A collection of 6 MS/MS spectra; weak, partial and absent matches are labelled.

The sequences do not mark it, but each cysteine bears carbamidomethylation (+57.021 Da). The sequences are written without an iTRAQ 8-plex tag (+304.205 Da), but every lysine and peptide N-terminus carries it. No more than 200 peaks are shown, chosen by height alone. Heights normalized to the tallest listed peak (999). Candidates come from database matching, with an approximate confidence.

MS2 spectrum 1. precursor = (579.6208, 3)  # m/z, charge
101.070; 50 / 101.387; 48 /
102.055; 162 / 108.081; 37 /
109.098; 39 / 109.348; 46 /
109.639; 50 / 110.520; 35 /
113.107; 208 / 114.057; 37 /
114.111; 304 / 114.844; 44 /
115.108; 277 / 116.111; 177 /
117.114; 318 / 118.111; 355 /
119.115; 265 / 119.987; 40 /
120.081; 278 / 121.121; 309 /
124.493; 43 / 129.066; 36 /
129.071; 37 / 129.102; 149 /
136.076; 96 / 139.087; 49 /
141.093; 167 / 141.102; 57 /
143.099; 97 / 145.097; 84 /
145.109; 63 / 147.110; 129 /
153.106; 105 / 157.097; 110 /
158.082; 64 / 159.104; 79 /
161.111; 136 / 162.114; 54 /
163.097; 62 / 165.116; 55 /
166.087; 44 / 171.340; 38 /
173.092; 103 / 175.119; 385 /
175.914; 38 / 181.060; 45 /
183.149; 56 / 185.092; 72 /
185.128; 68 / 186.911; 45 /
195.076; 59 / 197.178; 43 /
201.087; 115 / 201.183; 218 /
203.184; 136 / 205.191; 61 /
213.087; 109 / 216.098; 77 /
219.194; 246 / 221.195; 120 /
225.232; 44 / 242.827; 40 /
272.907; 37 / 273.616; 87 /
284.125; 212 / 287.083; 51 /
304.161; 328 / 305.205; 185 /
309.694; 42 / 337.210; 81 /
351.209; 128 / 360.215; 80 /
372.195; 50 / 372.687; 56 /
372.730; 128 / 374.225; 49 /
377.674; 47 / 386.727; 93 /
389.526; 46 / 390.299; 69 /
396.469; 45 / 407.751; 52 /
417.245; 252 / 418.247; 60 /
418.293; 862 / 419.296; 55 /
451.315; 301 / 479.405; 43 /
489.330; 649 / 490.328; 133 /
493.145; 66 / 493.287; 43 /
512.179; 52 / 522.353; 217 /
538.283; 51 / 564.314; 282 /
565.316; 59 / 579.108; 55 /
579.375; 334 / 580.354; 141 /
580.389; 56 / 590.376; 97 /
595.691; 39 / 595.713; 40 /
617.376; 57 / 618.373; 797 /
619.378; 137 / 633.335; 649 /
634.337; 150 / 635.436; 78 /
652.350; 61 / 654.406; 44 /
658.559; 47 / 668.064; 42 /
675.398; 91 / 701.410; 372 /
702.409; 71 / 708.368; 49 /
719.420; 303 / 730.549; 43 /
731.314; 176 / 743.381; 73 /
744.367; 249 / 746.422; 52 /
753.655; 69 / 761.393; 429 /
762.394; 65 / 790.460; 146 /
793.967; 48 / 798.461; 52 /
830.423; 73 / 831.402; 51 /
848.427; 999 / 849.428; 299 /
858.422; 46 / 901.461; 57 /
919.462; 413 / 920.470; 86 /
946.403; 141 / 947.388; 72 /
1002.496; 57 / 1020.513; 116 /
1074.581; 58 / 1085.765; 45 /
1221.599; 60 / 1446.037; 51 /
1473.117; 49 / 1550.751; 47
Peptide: IAETASQS[Phospho]FLER isolated at M+1 [99%]
Monoisotopic mass: 1734.8496 Da; Share of listed intensity explained: 58%; Order not shown by the fragments: S6-Q7
Fragment ions: y1 (175.119), y2 (304.161), y3 (417.245), y4 (564.314), y5 (731.314), y7 (946.403), b1 (418.293), b2 (489.330), b3 (618.373), b4 (719.420), b5 (790.460), y5-H3PO4 (633.335), y6-H3PO4 (761.393), y7-H3PO4 (848.427), y8-H3PO4 (919.462), y9-H3PO4 (1020.513), b4-H2O (701.410), b8-H3PO4 (1074.581), a1 (390.299), a3 (590.376), TA-CO internal (145.097), TA internal (173.092), AE internal (201.087), SQ internal (216.098), imm Q (101.070), imm E (102.055), tag reporter (113.107), tag reporter (114.111), tag reporter (115.108), tag reporter (116.111), tag reporter (117.114), tag reporter (118.111), tag reporter (119.115), tag reporter (121.121), y3 M+1 (418.247), b1 M+1 (419.296), b2 M+1 (490.328), y4 M+1 (565.316), b3 M+1 (619.378), y5-H3PO4 M+1 (634.337), b4-H2O M+1 (702.409), y6-H3PO4 M+1 (762.394), y7-H3PO4 M+1 (849.428), y8-H3PO4 M+1 (920.470)

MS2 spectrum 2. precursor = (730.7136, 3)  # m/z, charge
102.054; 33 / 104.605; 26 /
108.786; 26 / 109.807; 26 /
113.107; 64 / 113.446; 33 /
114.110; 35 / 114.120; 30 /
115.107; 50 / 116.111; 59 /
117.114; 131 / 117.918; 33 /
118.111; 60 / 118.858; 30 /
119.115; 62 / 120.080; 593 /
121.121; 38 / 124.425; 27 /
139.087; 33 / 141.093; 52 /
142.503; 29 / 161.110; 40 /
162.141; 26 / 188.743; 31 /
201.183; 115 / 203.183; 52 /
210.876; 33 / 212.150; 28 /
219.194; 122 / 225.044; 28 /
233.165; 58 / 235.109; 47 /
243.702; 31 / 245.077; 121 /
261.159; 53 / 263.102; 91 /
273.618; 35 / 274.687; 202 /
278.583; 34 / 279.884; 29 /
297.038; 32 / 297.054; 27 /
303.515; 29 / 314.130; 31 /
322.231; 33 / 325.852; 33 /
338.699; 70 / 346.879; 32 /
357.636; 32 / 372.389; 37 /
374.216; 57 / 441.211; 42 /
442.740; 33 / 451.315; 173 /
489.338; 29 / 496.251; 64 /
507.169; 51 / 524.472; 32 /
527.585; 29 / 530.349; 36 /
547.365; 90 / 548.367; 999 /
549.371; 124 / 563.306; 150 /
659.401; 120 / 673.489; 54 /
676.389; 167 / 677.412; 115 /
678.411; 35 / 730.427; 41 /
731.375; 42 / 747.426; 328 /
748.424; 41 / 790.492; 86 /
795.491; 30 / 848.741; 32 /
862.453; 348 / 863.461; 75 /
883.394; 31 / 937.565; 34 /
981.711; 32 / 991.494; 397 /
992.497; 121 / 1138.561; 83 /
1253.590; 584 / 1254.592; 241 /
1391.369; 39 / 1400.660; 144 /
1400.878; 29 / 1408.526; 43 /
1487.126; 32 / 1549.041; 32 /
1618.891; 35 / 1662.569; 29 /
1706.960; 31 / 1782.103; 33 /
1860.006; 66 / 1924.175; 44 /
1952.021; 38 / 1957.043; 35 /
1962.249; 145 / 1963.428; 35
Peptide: SGNLADEFDFLEPK [99%]
Monoisotopic mass: 2189.1466 Da; Share of listed intensity explained: 63%; Order not shown by the fragments: S1-N3
Fragment ions: y1 (451.315), y2 (548.367), y2++ (274.687), y3 (677.412), y4 (790.492), y5 (937.565), b3 (563.306), b4 (676.389), b5 (747.426), b6 (862.453), b7 (991.494), b8 (1138.561), b9 (1253.590), b10 (1400.660), y3-H2O (659.401), FL-CO internal (233.165), FD-CO internal (235.109), DE internal (245.077), FL internal (261.159), FD internal (263.102), DEFD internal (507.169), imm E (102.054), tag reporter (113.107), tag reporter (114.110), tag reporter (114.120), tag reporter (115.107), tag reporter (116.111), tag reporter (117.114), tag reporter (118.111), tag reporter (119.115), tag reporter (121.121), y2 M+1 (549.371), y3 M+1 (678.411), b5 M+1 (748.424), b6 M+1 (863.461), b7 M+1 (992.497), b9 M+1 (1254.592)

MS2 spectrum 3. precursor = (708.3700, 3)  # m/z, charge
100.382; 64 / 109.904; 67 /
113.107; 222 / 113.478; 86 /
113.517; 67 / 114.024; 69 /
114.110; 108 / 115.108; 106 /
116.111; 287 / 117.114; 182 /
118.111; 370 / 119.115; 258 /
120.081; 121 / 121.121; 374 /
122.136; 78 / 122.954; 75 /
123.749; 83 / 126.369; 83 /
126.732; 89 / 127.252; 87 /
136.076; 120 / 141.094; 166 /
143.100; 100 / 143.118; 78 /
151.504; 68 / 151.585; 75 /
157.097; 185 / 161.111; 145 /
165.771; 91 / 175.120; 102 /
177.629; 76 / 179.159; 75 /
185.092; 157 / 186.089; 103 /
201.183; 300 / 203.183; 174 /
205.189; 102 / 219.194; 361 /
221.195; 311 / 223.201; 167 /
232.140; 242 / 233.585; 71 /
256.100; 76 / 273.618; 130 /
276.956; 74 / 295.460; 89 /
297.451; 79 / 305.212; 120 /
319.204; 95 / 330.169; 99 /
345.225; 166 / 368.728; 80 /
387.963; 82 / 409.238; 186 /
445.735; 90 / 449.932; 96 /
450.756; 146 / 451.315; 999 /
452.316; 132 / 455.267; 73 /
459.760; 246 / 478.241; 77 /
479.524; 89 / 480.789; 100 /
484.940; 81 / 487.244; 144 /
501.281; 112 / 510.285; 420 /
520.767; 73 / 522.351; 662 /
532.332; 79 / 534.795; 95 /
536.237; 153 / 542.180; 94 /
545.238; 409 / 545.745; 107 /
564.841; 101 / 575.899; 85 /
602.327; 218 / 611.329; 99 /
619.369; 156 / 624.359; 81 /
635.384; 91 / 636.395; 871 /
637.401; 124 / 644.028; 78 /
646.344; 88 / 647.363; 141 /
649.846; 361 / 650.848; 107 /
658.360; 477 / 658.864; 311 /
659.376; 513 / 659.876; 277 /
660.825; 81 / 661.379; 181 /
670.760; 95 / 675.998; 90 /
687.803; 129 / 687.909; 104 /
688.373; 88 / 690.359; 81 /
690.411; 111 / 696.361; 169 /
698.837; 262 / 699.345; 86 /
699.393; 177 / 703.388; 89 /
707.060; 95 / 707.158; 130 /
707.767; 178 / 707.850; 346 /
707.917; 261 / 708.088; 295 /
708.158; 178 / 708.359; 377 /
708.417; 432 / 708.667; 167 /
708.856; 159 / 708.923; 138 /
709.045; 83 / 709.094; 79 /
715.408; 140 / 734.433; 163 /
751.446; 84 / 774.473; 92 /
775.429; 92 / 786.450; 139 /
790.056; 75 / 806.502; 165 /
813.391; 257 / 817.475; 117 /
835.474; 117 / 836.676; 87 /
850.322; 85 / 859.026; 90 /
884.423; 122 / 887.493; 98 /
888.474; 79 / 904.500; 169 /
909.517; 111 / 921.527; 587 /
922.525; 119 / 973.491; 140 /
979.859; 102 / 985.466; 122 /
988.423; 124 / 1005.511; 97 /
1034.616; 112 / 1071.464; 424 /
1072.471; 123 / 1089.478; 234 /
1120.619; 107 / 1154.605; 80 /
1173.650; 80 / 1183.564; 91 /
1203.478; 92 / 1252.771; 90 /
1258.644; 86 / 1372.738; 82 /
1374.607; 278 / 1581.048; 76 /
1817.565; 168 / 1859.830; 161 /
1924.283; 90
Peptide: SSS[Phospho]LNDTIDGLNAK [60%]; else SS[Phospho]SLNDTIDGLNAK [30%]; else S[Phospho]SSLNDTIDGLNAK [10%]
Fragment ions, taking the likeliest candidate: y1 (451.315), y2 (522.351), y3 (636.395), y5 (806.502), y6 (921.527), y7 (1034.616), b6 (988.423), b7 (1089.478), b10 (1374.607), y3-NH3 (619.369), y6-NH3 (904.500), b4-H3PO4 (661.379), b5-H3PO4 (775.429), b7-H2O (1071.464), prec+++ (708.359), DTI internal (330.169), intact tag (305.212), tag reporter (113.107), tag reporter (114.110), tag reporter (115.108), tag reporter (116.111), tag reporter (117.114), tag reporter (118.111), tag reporter (119.115), tag reporter (121.121), y1 M+1 (452.316), y3 M+1 (637.401), y6 M+1 (922.525), b7-H2O M+1 (1072.471)

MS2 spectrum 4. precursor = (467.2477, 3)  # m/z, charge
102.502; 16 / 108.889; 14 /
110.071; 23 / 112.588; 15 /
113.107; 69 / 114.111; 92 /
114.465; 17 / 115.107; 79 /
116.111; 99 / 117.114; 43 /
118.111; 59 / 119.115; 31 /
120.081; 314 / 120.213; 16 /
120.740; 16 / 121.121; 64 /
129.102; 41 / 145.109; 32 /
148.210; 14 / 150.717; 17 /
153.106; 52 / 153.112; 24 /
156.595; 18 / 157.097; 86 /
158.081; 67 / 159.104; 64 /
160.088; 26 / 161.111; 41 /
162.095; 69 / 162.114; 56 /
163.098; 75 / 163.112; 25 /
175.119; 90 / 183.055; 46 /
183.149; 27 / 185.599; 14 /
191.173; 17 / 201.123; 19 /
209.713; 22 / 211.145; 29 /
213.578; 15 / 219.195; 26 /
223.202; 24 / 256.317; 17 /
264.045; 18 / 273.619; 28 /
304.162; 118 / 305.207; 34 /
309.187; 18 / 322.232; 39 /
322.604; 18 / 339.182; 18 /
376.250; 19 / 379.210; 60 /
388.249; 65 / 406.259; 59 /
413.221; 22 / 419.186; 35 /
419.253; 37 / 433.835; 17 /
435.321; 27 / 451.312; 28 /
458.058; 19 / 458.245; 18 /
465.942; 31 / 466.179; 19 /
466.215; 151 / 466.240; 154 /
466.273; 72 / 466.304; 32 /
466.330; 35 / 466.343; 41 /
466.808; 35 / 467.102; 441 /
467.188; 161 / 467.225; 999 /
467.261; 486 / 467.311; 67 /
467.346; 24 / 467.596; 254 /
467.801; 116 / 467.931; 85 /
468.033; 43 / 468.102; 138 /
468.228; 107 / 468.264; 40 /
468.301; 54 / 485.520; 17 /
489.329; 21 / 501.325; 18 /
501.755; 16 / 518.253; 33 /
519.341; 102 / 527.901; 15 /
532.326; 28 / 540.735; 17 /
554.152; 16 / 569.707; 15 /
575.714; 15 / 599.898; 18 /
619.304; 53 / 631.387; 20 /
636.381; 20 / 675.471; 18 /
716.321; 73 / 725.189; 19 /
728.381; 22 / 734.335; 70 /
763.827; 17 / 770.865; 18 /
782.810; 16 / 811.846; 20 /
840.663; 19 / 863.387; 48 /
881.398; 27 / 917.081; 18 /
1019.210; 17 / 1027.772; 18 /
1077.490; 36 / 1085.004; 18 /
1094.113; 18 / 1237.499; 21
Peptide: TLFDTVDER [99%]
Monoisotopic mass: 1398.7298 Da; Share of listed intensity explained: 18%; Order not shown by the fragments: none
Fragment ions: y1 (175.119), y2 (304.162), y3 (419.186), y4 (518.253), y5 (619.304), y6 (734.335), y7 (881.398), b1 (406.259), b2 (519.341), y6-H2O (716.321), y7-H2O (863.387), b2-H2O (501.325), intact tag (305.207), tag reporter (113.107), tag reporter (114.111), tag reporter (115.107), tag reporter (116.111), tag reporter (117.114), tag reporter (118.111), tag reporter (119.115), tag reporter (121.121)

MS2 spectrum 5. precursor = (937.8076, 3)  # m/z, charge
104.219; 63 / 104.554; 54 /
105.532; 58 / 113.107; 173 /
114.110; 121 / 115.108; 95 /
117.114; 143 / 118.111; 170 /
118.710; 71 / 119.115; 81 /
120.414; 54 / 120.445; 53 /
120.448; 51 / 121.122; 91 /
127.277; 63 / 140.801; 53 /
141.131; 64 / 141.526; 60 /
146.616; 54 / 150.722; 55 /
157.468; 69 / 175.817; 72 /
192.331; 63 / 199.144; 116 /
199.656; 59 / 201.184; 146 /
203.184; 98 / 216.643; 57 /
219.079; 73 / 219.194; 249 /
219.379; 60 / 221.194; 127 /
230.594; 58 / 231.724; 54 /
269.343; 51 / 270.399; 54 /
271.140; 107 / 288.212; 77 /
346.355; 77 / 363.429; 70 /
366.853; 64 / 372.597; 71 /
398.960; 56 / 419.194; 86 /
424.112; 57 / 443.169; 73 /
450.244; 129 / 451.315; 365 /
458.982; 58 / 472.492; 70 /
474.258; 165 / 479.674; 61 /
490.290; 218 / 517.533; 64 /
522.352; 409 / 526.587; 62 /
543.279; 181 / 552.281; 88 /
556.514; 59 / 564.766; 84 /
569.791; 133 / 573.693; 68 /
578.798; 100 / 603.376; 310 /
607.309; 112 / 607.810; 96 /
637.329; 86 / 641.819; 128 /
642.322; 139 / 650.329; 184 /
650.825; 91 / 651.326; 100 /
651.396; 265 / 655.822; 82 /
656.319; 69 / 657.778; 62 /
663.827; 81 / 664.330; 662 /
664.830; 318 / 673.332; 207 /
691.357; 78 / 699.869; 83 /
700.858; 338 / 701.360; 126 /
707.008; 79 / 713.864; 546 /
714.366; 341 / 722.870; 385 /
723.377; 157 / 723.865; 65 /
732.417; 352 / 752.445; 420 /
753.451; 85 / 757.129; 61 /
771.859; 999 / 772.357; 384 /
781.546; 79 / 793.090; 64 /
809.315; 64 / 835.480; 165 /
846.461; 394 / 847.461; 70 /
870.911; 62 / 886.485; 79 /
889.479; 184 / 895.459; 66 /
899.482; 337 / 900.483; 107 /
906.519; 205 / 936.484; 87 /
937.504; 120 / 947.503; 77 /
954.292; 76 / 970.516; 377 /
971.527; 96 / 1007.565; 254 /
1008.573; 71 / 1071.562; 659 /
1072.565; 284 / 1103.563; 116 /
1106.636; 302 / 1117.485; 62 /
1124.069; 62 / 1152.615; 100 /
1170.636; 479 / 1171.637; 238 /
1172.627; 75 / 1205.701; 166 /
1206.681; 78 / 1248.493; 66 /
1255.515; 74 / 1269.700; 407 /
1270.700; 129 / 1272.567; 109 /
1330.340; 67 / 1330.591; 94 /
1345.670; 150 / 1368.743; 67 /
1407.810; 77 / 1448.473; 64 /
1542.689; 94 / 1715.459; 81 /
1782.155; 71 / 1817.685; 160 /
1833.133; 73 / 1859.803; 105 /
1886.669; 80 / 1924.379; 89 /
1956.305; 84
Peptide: NALENTS[Phospho]SAGNVVVTAM[Oxidation]TEAK [75%]; else NALENTSS[Phospho]AGNVVVTAM[Oxidation]TEAK [25%]
Fragment ions, taking the likeliest candidate: y1 (451.315), y2 (522.352), y3 (651.396), y4 (752.445), y5 (899.482), y5++ (450.244), y6 (970.516), y7 (1071.562), y8 (1170.636), y9 (1269.700), y10 (1368.743), b2 (490.290), b3 (603.376), b4 (732.417), b5 (846.461), b6 (947.503), b9 (1272.567), b12 (1542.689), y5-CH4SO (835.480), y6-CH4SO (906.519), y7-CH4SO (1007.565), y8-CH4SO (1106.636), y8-H2O (1152.615), y9-CH4SO (1205.701), b8-H3PO4 (1103.563), b11-H3PO4 (1345.670), GNV internal (271.140), VTAM[Oxidation] internal (419.194), tag reporter (113.107), tag reporter (114.110), tag reporter (115.108), tag reporter (117.114), tag reporter (118.111), tag reporter (119.115), tag reporter (121.122), y4 M+1 (753.451), b5 M+1 (847.461), y5 M+1 (900.483), y6 M+1 (971.527), y7-CH4SO M+1 (1008.573), y7 M+1 (1072.565), y8 M+1 (1171.637), y8 M+2 (1172.627), y9 M+1 (1270.700)

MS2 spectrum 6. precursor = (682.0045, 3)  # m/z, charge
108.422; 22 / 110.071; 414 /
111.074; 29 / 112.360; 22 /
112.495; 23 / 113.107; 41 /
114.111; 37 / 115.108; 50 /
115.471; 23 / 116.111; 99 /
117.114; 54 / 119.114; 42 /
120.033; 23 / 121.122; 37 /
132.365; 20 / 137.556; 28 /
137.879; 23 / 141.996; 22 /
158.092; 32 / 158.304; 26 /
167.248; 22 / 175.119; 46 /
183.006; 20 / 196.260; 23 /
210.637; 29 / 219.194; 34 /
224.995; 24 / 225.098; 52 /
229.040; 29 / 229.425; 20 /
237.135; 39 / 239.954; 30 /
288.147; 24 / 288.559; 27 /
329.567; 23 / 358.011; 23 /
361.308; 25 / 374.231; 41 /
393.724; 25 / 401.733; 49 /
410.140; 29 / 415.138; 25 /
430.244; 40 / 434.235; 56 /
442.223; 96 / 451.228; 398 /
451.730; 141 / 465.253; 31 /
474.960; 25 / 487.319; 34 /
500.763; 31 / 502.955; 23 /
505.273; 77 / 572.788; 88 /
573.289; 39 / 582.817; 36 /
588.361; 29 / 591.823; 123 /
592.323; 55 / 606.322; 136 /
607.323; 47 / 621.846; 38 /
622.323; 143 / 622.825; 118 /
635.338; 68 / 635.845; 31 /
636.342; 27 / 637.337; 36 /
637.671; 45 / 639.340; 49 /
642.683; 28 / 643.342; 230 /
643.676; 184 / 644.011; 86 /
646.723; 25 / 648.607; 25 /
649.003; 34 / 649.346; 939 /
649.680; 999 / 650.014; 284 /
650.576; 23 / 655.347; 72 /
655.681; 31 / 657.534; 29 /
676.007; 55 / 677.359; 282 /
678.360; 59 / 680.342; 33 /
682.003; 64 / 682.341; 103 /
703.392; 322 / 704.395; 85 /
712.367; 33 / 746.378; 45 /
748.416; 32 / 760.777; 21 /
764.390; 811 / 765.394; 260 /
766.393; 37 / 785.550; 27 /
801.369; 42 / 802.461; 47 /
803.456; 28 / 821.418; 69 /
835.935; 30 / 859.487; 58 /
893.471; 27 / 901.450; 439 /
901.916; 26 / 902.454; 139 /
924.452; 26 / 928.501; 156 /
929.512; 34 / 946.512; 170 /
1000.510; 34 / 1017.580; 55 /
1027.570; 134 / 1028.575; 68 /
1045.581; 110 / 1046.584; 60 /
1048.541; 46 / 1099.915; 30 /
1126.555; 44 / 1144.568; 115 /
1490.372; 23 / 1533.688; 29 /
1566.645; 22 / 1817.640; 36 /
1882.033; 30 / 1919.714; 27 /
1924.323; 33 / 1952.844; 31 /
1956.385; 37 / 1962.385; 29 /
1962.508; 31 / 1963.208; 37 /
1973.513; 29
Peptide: S[Phospho]LTDVGSVHSATAASTR [85%]; else SLT[Phospho]DVGSVHSATAASTR [15%]
Monoisotopic mass: 2042.9941 Da; Share of listed intensity explained: 73%; Order not shown by the fragments: S1-D4, G6-S7, A14-T16
Fragment ions, taking the likeliest candidate: y1 (175.119), y4 (434.235), y5 (505.273), y6 (606.322), y7 (677.359), y8 (764.390), y9 (901.450), y9++ (451.228), y10 (1000.510), y10++ (500.763), y12 (1144.568), y12++ (572.788), y13++ (622.323), b4 (801.369), y1-NH3 (158.092), y8-H2O (746.378), y9-H2O++ (442.223), y12-H2O (1126.555), b2-H3PO4 (487.319), b3-H3PO4 (588.361), b4-H3PO4 (703.392), b5-H3PO4 (802.461), b6-H3PO4 (859.487), b7-H3PO4 (946.512), b8-H3PO4 (1045.581), b9-H3PO4++ (591.823), b10-H3PO4++ (635.338), b15-H3PO4++ (835.935), prec-H3PO4+++ (649.346), prec-H2O+++ (676.007), prec+++ (682.003), HS internal (225.098), VH internal (237.135), imm H (110.071), tag reporter (113.107), tag reporter (114.111), tag reporter (115.108), tag reporter (116.111), tag reporter (117.114), tag reporter (119.114), tag reporter (121.122), imm H M+1 (111.074), y9++ M+1 (451.730), y12++ M+1 (573.289), b9-H3PO4++ M+1 (592.323), y6 M+1 (607.323), y13++ M+1 (622.825), b10-H3PO4++ M+1 (635.845), b10-H3PO4++ M+2 (636.342), prec-H3PO4+++ M+1 (649.680), prec-H3PO4+++ M+2 (650.014), y7 M+1 (678.360), prec+++ M+1 (682.341), b4-H3PO4 M+1 (704.395), y8 M+1 (765.394), y8 M+2 (766.393), b5-H3PO4 M+1 (803.456), y9 M+1 (902.454), b8-H3PO4 M+1 (1046.584)

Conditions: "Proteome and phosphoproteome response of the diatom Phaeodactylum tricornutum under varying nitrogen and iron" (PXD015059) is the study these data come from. The sample under study is from Phaeodactylum tricornutum. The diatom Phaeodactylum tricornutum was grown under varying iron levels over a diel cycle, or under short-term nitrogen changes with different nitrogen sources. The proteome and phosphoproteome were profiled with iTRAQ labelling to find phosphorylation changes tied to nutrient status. For these measurements the instrument was LTQ Orbitrap Velos.